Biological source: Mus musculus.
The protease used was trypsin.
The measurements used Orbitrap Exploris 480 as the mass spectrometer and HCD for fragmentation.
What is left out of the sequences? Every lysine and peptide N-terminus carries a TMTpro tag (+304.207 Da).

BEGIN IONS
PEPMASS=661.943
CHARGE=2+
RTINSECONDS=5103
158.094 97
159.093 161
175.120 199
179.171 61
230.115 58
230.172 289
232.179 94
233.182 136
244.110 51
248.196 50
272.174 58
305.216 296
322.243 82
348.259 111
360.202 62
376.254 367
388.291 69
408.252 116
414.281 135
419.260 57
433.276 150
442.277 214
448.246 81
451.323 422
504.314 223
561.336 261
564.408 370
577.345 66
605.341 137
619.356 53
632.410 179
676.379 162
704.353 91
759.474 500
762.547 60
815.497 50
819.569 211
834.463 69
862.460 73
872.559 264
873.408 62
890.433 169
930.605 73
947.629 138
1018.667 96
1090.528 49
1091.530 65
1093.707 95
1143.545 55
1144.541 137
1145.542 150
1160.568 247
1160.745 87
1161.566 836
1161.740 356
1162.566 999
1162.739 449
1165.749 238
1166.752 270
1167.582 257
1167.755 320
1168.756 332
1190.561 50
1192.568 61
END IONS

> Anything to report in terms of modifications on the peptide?
No, none to report.

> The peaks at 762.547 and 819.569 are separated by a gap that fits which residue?
A difference of 57.022 is observed; it matches glycine (G), residue mass 57.021.

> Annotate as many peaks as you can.
451.323 [y(1) +K], 564.408 [y(2) +L], 762.547 [y(4) +VV], 819.569 [y(5) +G], 947.629 [y(6) +Q], 376.254 [b(1) +A], 504.314 [b(2) +Q], 561.336 [b(3) +G], 759.474 [b(5) +VV], 872.559 [b(6) +L], 930.605 [y(6)-NH3], 348.259 [a(1)], 305.216 [cleaved tag]

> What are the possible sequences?
AQGVVLK (confidence 95%)